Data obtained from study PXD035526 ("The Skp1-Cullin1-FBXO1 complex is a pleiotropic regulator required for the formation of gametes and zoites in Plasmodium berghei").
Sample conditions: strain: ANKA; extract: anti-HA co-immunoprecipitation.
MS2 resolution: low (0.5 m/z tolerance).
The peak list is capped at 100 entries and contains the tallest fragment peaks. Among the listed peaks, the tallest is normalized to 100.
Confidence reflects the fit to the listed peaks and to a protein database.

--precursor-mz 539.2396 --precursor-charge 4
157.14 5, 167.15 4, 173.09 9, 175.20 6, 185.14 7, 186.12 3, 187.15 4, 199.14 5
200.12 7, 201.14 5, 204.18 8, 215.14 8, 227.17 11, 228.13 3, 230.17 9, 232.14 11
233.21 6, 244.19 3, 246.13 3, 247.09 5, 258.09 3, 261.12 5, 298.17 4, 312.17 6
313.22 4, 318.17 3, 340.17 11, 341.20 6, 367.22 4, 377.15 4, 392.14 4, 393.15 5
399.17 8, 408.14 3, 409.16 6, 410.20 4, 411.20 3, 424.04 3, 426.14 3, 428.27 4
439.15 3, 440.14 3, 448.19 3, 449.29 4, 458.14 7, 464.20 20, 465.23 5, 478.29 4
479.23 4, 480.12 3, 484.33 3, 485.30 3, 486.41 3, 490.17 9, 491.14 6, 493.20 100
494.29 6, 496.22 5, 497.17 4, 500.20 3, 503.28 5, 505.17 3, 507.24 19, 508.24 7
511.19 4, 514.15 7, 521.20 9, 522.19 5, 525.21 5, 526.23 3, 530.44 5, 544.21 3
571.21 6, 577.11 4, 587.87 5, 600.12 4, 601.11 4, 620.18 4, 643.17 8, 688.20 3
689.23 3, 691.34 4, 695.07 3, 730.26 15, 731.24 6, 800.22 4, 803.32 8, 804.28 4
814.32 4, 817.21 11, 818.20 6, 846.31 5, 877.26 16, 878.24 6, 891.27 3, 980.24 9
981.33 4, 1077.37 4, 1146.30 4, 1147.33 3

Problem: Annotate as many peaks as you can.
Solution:
312.17 y2 +HR
399.17 y3 +S
514.15 y4 +D
643.17 y5 +E
730.26 y6 +S
877.26 y7 +F
525.21 b4
688.20 b5 +Y
817.21 b6 +E
980.24 b7 +Y
800.22 b6-NH3
731.24 y6 M+1
818.20 b6 M+1

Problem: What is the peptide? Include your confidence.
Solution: C(cam)LNHYEYPSIFSEDSHR
Match confidence: secure

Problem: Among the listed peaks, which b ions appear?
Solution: b4, b5, b6 and b7.